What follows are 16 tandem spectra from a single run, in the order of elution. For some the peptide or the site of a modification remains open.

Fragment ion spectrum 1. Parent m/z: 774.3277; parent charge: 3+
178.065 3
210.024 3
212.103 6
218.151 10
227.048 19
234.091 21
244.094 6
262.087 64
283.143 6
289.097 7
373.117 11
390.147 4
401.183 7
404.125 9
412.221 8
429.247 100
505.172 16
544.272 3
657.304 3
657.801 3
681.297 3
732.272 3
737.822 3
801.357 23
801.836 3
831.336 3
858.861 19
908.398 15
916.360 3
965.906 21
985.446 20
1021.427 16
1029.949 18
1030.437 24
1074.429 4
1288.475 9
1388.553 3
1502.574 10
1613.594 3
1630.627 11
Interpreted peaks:
m/z 218.151: y2
m/z 429.247: y4
m/z 544.272: y5
m/z 801.357: y7
m/z 401.183: y7²⁺
m/z 985.446: y9
m/z 657.304: y12²⁺
m/z 801.836: y14²⁺
m/z 858.861: y15²⁺
m/z 908.398: y16²⁺
m/z 965.906: y17²⁺
m/z 1029.949: y18²⁺
m/z 262.087: b2
m/z 390.147: b3
m/z 505.172: b4
m/z 412.221: y4-NH3
m/z 1021.427: y18-NH3²⁺
m/z 373.117: b3-NH3
m/z 1502.574: b13-NH3
m/z 234.091: a2
m/z 212.103: PN internal
m/z 244.094: QD internal
m/z 283.143: PNA internal
m/z 289.097: C[+57.0215]Q internal
m/z 404.125: C[+57.0215]QD internal
m/z 657.801: y12²⁺ M+1
First choice: TC[+57.0215]QDVNEC[+57.0215]GRDPSPC[+57.0215]DPNAK as its M+1 isotope (confidence 99%)
Elemental formula: C89H142N30O37S3
Calculated monoisotopic mass: 2318.9314 Da
Organism: Nematostella vectensis

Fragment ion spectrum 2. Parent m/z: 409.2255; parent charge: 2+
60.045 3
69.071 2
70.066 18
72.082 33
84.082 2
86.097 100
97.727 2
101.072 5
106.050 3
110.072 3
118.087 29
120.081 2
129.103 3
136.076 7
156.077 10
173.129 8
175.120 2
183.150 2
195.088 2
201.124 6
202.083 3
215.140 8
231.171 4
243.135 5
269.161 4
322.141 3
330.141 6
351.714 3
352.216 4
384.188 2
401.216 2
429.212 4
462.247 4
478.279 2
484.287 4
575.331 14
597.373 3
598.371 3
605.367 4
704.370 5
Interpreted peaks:
m/z 118.087: y1
m/z 231.171: y2
m/z 202.083: b2
m/z 330.141: b3
m/z 429.212: b4
m/z 60.045: a1
m/z 401.216: a4
m/z 173.129: SL-CO internal
m/z 201.124: SL internal
m/z 72.082: imm(V)
m/z 86.097: imm(L/I)
m/z 101.072: imm(Q)
First choice: SNQVASLV (confidence 95%)
Elemental formula: C34H60N10O13
Calculated monoisotopic mass: 816.4341 Da
Organism: Nematostella vectensis

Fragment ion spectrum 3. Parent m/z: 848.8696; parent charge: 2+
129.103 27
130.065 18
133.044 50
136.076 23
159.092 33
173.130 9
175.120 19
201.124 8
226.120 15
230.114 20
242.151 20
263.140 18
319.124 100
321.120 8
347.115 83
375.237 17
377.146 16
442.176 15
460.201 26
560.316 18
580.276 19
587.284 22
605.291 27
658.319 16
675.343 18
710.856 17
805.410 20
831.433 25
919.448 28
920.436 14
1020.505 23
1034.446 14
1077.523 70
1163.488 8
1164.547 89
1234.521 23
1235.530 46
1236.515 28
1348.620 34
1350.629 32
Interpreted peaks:
m/z 175.120: y1
m/z 375.237: y3
m/z 560.316: y5
m/z 675.343: y6
m/z 1034.446: y9
m/z 1163.488: y10
m/z 1234.521: y11
m/z 347.115: b2
m/z 460.201: b3
m/z 658.319: y6-NH3
m/z 133.044: a1
m/z 319.124: a2
m/z 159.092: imm(W)
m/z 1235.530: y11 M+1
First choice: C[+57.0215]WLAEDEDDGQTVR as its M+3 isotope (confidence 99%)
Elemental formula: C69H104N20O28S
Calculated monoisotopic mass: 1692.7050 Da
Organism: Nematostella vectensis

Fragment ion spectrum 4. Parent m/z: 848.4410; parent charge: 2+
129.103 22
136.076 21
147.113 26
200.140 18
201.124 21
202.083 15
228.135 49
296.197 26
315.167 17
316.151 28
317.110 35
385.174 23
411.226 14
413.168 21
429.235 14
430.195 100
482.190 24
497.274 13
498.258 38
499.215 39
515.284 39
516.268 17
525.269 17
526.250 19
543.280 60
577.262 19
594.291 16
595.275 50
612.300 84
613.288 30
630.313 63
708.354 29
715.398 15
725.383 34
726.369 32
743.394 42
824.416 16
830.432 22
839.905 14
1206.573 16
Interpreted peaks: -
First choice: no reliable match

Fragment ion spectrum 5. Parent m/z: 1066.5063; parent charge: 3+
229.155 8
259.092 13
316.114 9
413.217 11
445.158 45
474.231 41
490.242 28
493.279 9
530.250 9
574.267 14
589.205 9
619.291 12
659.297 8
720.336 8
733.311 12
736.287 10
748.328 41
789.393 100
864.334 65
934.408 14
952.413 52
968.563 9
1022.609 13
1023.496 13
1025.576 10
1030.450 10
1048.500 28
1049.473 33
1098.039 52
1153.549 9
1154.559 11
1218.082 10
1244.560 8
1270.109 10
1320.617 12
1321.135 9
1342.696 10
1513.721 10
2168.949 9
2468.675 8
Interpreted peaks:
m/z 493.279: y4
m/z 1513.721: y13
m/z 1098.039: y20²⁺
m/z 316.114: b3
m/z 445.158: b4
m/z 659.297: b6
m/z 1153.549: y21-NH3²⁺
First choice: ADEEITSQQPIGGDLEAAQNQNEQHQAFK as its M+1 isotope (confidence 45%); or ADEEITSQ[+0.9840]QPIGGDLEAAQNQNEQHQAFK (confidence 5%); or ADEEITSQQ[+0.9840]PIGGDLEAAQNQNEQHQAFK (confidence 5%)
Either deamidation, or the instrument picked a heavier isotope.

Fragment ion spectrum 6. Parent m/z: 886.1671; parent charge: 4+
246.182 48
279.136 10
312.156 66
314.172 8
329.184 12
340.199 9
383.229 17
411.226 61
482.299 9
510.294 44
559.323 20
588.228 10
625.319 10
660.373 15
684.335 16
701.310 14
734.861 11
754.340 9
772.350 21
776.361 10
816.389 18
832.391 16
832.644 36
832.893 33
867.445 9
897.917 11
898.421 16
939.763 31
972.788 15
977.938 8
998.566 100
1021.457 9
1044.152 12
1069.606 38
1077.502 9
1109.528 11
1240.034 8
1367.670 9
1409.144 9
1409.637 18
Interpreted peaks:
m/z 246.182: y2
m/z 1367.670: y12
m/z 684.335: y12²⁺
m/z 734.861: y13²⁺
m/z 816.389: y14²⁺
m/z 897.917: y15²⁺
m/z 977.938: y16²⁺
m/z 1021.457: y17²⁺
m/z 1409.144: y24²⁺
m/z 939.763: y24³⁺
m/z 972.788: y25³⁺
m/z 1044.152: y27³⁺
m/z 1109.528: y29³⁺
m/z 832.391: y29⁴⁺
m/z 312.156: b3
m/z 411.226: b4
m/z 625.319: b6
m/z 383.229: a4
m/z 314.172: VDV internal
m/z 340.199: PNK internal
m/z 510.294: PVDVV internal
m/z 832.644: y29⁴⁺ M+1
m/z 832.893: y29⁴⁺ M+2
m/z 898.421: y15²⁺ M+1
m/z 1409.637: y24²⁺ M+1
First choice: DVPVDVVPNKDGTYSC[+57.0215]YYTPEDEGRHSVDVK as its M+1 isotope (confidence 70%); or DVPVDVVPN[+0.9840]KDGTYSC[+57.0215]YYTPEDEGRHSVDVK (confidence 20%)
Either deamidation, or the instrument picked a heavier isotope.
Organism: Nematostella vectensis

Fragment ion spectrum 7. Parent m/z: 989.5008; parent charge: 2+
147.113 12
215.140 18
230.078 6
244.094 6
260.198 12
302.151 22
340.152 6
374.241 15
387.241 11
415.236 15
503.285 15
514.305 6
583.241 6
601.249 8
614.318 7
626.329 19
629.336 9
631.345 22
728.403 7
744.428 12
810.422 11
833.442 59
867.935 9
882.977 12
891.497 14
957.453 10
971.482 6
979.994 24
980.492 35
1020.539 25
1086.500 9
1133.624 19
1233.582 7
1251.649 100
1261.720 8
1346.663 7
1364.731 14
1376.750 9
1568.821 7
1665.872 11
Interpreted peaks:
m/z 147.113: y1
m/z 260.198: y2
m/z 374.241: y3
m/z 503.285: y4
m/z 631.345: y5
m/z 744.428: y6
m/z 891.497: y7
m/z 1020.539: y8
m/z 1133.624: y9
m/z 1261.720: y10
m/z 1376.750: y11
m/z 810.422: y13²⁺
m/z 867.935: y14²⁺
m/z 601.249: b5
m/z 957.453: b8
m/z 1086.500: b9
m/z 1346.663: b11
m/z 614.318: y5-NH3
m/z 340.152: b3-H2O
m/z 583.241: b5-H2O
m/z 215.140: a2
m/z 979.994: parent-H2O²⁺
m/z 980.492: parent-NH3²⁺
m/z 230.078: DN internal
m/z 244.094: NE internal
First choice: EIDNEDKIEFIQENLK as its M+1 isotope (confidence 99%)
Elemental formula: C86H137N21O32
Calculated monoisotopic mass: 1975.9739 Da
Organism: Nematostella vectensis

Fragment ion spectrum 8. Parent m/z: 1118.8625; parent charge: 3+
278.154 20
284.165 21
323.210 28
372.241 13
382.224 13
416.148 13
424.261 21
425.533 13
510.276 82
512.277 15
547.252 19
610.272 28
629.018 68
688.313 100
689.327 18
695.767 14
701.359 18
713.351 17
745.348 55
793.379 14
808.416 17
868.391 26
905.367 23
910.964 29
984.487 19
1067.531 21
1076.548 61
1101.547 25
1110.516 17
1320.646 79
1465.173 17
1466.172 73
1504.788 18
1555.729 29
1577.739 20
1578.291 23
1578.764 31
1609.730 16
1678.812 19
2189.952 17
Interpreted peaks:
m/z 512.277: y4
m/z 713.351: y6
m/z 1320.646: y11
m/z 1465.173: y24²⁺
m/z 1577.739: y26²⁺
m/z 424.261: b4
m/z 808.416: y7-H2O
m/z 1076.548: y9-H2O
m/z 701.359: y12-H2O²⁺
m/z 278.154: b3-H2O
m/z 323.210: PPK internal
First choice: TPPKPVDEDEEHPEWFVPEMHLSNYTTK as its M+2 isotope (confidence 60%)

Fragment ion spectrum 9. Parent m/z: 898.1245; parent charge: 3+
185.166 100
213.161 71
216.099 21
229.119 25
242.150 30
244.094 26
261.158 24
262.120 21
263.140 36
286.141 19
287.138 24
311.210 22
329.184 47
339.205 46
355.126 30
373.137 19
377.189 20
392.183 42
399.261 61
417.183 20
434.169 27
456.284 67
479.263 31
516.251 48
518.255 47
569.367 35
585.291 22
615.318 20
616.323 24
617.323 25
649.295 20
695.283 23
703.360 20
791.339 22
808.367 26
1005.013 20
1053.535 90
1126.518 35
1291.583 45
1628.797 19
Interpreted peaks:
m/z 1126.518: y9
m/z 1005.013: y17²⁺
m/z 1053.535: y18²⁺
m/z 213.161: b2
m/z 585.291: b5
m/z 392.183: y3-NH3
m/z 185.166: a2
m/z 355.126: EDQ-H2O internal
m/z 373.137: EDQ internal
m/z 479.263: PPGNL internal
First choice: LVEDQPPGNLPYLKPDDVQYFDK as its M+2 isotope (confidence 60%)

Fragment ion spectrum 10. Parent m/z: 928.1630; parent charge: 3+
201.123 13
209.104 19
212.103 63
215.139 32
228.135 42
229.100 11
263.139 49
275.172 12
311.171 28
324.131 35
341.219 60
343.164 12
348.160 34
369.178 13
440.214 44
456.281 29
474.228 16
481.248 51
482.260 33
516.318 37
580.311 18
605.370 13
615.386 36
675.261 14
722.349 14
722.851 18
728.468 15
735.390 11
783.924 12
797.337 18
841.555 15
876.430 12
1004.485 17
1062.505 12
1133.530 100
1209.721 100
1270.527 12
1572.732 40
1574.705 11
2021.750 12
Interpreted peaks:
m/z 275.172: y2
m/z 516.318: y4
m/z 615.386: y5
m/z 728.468: y6
m/z 841.555: y7
m/z 1209.721: y11
m/z 605.370: y11²⁺
m/z 215.139: b2
m/z 876.430: b8
m/z 1004.485: b9
m/z 1133.530: b10
m/z 722.349: b13²⁺
m/z 1572.732: b14
m/z 311.171: PNV internal
m/z 341.219: VIQ internal
m/z 343.164: NVE internal
m/z 369.178: PGDV internal
m/z 440.214: EPNV internal
m/z 482.260: PGDVI internal
m/z 722.851: b13²⁺ M+1
First choice: ITFRGEGDQEPNVEPGDVILVIQQK as its M+1 isotope (confidence 90%)
Elemental formula: C122H197N33O41
Calculated monoisotopic mass: 2780.4345 Da
Organism: Nematostella vectensis

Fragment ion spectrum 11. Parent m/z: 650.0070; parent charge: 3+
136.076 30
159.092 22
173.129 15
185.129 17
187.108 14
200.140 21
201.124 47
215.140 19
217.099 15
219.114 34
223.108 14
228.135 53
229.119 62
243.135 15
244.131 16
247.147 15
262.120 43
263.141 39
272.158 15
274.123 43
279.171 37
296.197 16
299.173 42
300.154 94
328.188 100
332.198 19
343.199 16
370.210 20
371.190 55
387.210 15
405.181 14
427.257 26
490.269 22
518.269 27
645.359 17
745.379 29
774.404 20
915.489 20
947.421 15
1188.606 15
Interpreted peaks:
m/z 745.379: y7
m/z 915.489: y9
m/z 1188.606: y11
m/z 262.120: b2
m/z 187.108: y2-NH3
m/z 159.092: imm(W)
First choice: FNLEGVVSWGIGC[+57.0215]ARPGK as its M+1 isotope (confidence 60%)

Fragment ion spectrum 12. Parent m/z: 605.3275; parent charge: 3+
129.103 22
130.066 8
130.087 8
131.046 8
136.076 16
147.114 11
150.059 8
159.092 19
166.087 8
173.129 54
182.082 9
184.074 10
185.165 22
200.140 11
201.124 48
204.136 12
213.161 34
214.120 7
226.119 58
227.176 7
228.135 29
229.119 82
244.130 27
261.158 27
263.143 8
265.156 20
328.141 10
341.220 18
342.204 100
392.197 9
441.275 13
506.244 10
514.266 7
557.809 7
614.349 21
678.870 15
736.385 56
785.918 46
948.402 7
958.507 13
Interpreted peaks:
m/z 147.114: y1
m/z 204.136: y2
m/z 261.158: y3
m/z 392.197: y4
m/z 506.244: y5
m/z 958.507: y9
m/z 557.809: y10²⁺
m/z 614.349: y11²⁺
m/z 678.870: y12²⁺
m/z 736.385: y13²⁺
m/z 785.918: y14²⁺
m/z 131.046: b1
m/z 244.130: b2
m/z 129.103: y1-H2O
m/z 130.087: y1-NH3
m/z 226.119: b2-H2O
m/z 341.220: IIN internal
m/z 514.266: DELR internal
First choice: [+43.0058]-SLVDELRPEIINMGGK (confidence 90%)
Elemental formula: C77H132N22O26S
Calculated monoisotopic mass: 1812.9404 Da
Organism: Nematostella vectensis

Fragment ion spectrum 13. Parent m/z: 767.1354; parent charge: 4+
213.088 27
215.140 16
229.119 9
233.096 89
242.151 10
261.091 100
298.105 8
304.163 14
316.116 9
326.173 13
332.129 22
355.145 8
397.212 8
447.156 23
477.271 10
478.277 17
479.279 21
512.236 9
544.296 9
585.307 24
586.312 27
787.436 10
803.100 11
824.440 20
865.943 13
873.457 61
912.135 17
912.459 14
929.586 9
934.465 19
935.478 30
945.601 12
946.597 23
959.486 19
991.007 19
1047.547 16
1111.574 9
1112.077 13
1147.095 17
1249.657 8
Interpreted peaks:
m/z 304.163: y2
m/z 787.436: y6
m/z 959.486: y8
m/z 544.296: y9²⁺
m/z 865.943: y15²⁺
m/z 934.465: y16²⁺
m/z 991.007: y17²⁺
m/z 1047.547: y18²⁺
m/z 1111.574: y19²⁺
m/z 1147.095: y20²⁺
m/z 873.457: y23³⁺
m/z 935.478: y25³⁺
m/z 261.091: b2
m/z 332.129: b3
m/z 447.156: b4
m/z 233.096: a2
m/z 213.088: DP internal
m/z 229.119: DL internal
m/z 242.151: QI internal
m/z 298.105: EAD-H2O internal
m/z 316.116: EAD internal
m/z 326.173: PDL internal
m/z 397.212: PDLA internal
m/z 1112.077: y19²⁺ M+1
First choice: MEADPDLAQILHALNETDKGDLIQEER as its M+1 isotope (confidence 99%)
Elemental formula: C129H210N36O48S
Calculated monoisotopic mass: 3063.4819 Da
Organism: Nematostella vectensis

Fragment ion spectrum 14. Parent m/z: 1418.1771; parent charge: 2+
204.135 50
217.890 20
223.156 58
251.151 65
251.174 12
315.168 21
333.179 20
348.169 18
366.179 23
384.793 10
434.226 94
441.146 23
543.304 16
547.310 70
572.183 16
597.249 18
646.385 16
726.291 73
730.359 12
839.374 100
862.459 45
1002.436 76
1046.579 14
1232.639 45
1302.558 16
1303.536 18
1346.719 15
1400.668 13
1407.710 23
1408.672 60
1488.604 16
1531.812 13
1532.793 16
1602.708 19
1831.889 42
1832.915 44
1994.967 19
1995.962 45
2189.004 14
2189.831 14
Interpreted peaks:
m/z 204.135: y2
m/z 333.179: y3
m/z 434.226: y4
m/z 547.310: y5
m/z 646.385: y6
m/z 862.459: y8
m/z 1046.579: y10
m/z 1232.639: y12
m/z 1531.812: y15
m/z 1831.889: y18
m/z 1994.967: y19
m/z 251.151: b2
m/z 366.179: b3
m/z 597.249: b5
m/z 726.291: b6
m/z 839.374: b7
m/z 1002.436: b8
m/z 1302.558: b11
m/z 1488.604: b13
m/z 315.168: y3-H2O
m/z 348.169: b3-H2O
m/z 223.156: a2
m/z 1408.672: parent-NH3²⁺
m/z 1995.962: y19 M+1
First choice: HIDC[+57.0215]AEIYGNEGEIGEALSEVLTEGK as its M+2 isotope (confidence 99%)
Elemental formula: C120H189N31O46S
Calculated monoisotopic mass: 2832.3124 Da
Organism: Nematostella vectensis

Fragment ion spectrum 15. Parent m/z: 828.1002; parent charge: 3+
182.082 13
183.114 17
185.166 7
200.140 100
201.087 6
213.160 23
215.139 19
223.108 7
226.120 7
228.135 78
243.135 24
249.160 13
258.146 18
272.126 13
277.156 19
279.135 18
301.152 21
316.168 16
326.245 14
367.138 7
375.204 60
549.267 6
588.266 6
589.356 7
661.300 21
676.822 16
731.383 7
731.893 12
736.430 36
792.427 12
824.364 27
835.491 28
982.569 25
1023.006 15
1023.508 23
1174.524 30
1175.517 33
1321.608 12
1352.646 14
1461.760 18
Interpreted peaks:
m/z 589.356: y5
m/z 736.430: y6
m/z 835.491: y7
m/z 982.569: y8
m/z 243.135: b2
m/z 792.427: b7
m/z 1352.646: b12
m/z 676.822: b12²⁺
m/z 215.139: a2
First choice: IEALHVEQSETDFFVFSELLK as its M+1 isotope (confidence 90%)
Elemental formula: C115H173N25O36
Calculated monoisotopic mass: 2480.2475 Da
Organism: Nematostella vectensis

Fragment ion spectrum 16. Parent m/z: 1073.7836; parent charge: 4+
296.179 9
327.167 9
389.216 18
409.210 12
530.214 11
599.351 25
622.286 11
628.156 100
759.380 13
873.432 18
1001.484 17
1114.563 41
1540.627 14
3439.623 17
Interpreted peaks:
m/z 389.216: y3
m/z 599.351: y5
m/z 759.380: y6
m/z 873.432: y7
m/z 1001.484: y8
m/z 1114.563: y9
First choice: FLGPEIFFHPEFSNPDFTTPLSEVVDNVIQNC[+57.0215]PIDVR as its M+2 isotope (confidence 30%); or FLGPEIFFHPEFSN[+0.9840]PDFTTPLSEVVDNVIQNC[+57.0215]PIDVR as its M+1 isotope (confidence 20%); or FLGPEIFFHPEFSNPDFTTPLSEVVDN[+0.9840]VIQNC[+57.0215]PIDVR as its M+1 isotope (confidence 10%)
Either deamidation, or the instrument picked a heavier isotope.

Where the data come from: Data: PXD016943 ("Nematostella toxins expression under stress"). Organism of origin: Nematostella vectensis. The study asks how abiotic stress affects venom (toxin) production in the sea anemone Nematostella vectensis from populations along a latitudinal cline. For proteomics, female polyps from a Massachusetts and a North Carolina population were exposed to a combined stress (heat, salinity, UV) or kept at control conditions, and their proteomes were compared by label-free quantification, with control and stress samples run in pairs and technical triplicates. Recorded for this sample: material: whole polyps (3 females pooled); strain: North Carolina population; treatment: control (20 °C, normal conditions). The proteins had been digested by trypsin. Instrument used: Q Exactive. Fragmentation used: HCD.